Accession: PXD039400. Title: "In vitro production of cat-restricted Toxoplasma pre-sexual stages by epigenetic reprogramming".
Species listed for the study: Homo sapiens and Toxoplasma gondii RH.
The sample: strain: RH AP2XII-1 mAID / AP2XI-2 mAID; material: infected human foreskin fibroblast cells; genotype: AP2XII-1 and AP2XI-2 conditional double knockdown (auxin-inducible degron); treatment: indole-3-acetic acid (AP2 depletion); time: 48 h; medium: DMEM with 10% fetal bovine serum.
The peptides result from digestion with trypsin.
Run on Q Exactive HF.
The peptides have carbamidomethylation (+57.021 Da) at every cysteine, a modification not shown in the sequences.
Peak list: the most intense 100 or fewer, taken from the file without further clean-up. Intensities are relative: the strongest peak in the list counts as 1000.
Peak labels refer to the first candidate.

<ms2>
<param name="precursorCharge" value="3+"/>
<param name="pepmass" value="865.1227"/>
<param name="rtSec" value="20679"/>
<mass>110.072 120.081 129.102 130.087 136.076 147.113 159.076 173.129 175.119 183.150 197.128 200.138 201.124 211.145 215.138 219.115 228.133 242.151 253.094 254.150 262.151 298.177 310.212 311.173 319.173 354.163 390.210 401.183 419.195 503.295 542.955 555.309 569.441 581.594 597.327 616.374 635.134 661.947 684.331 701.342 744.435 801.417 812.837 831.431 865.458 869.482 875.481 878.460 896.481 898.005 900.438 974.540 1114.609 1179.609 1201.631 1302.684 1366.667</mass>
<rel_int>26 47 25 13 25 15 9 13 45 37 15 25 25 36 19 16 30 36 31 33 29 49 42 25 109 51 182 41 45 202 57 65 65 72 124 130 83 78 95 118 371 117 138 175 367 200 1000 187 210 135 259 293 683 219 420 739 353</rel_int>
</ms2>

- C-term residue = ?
  Arginine (R)

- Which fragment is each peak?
  * 875.481 = y8
* 1302.684 = y13-CH4SO
* 1114.609 = y11-CH4SO
* 1201.631 = y12-CH4SO
* 744.435 = y7
* 1366.667 = y13
* 974.540 = y9
* 900.438 = b9-H2O
* 503.295 = y5
* 390.210 = y4
* 831.431 = b8
* 616.374 = y6
* 597.327 = b6-CH4SO
* 319.173 = y3
* 298.177 = int ISP
* 419.195 = b4
* 175.119 = y1
* 310.212 = int PIV
* 401.183 = b4-H2O
* 183.150 = int PI-CO
* 242.151 = int QL
* 211.145 = int PI
* 254.150 = b3-H2O
* 262.151 = y2
* 201.124 = int IS
* 215.138 = int TL
* 197.128 = int TL-H2O
* 173.129 = int IS-CO
* 159.076 = b2

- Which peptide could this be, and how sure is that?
  GTLM[Oxidation]ELGISPIVTSGM[Oxidation]VMQLLAGSR
Conf.: near certain